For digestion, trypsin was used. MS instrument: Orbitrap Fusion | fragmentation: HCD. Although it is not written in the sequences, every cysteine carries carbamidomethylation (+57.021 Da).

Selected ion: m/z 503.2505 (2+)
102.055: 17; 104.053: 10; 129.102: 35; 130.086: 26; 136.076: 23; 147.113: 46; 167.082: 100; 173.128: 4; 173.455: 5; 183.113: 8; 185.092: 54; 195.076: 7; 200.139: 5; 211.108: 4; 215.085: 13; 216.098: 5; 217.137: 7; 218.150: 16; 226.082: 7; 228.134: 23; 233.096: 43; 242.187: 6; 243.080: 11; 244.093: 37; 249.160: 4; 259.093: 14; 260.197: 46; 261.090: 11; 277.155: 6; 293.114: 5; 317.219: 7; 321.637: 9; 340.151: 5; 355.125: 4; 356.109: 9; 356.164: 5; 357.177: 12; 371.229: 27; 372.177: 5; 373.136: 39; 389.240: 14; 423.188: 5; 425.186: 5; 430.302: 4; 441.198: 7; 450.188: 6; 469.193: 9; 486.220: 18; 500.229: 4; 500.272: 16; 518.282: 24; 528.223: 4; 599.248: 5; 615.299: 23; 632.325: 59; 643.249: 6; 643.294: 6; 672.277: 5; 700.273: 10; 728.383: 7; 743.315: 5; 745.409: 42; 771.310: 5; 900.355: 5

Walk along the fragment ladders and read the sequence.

Neutral mass 1004.486 Da (precursor m/z 503.2505, 2+).

y ions, from the C-terminus, starting at water plus a proton (19.018):
y1 147.113: +128.095 = K
y2 260.197: +113.084 = L/I
y3 389.240: +129.043 = E
y4 518.282: +129.042 = E
y5 632.325: +114.043 = N
y6 745.409: +113.084 = L/I
Interval from the last y ion to the full peptide (MH+): 260.08 = a gap that may be E + M (this step gives no order)

Sequence with mass gaps: [260.08]LNEELK. Mass does not tell L from I, so L stands for either.

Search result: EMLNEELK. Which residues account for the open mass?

- EM: calculated 260.083, observed 260.08
Whole peptide: calculated 1004.485 Da, measured 1004.486.

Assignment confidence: 0.99
Peaks accounted for:
a_1: 102.055
immonium M: 104.053
y_1-H2O: 129.102
y_1-NH3: 130.086
y_1: 147.113
LN-CO internal: 200.139
NE-CO internal: 216.098
NE-H2O internal: 226.082
LN internal: 228.134
a_2: 233.096
y_2-H2O: 242.187
b_2-H2O: 243.080
NE internal: 244.093
EE internal: 259.093
y_2: 260.197
b_2: 261.090
NEE-H2O internal: 355.125
b_3-H2O: 356.164
LNE internal: 357.177
y_3-H2O: 371.229
EEL internal: 372.177
NEE internal: 373.136
y_3: 389.240
LNEE internal: 486.220
y_4-H2O: 500.272
y_4: 518.282
b_5-H2O: 599.248
y_5-NH3: 615.299
y_5: 632.325
y_6-NH3: 728.383
y_6: 745.409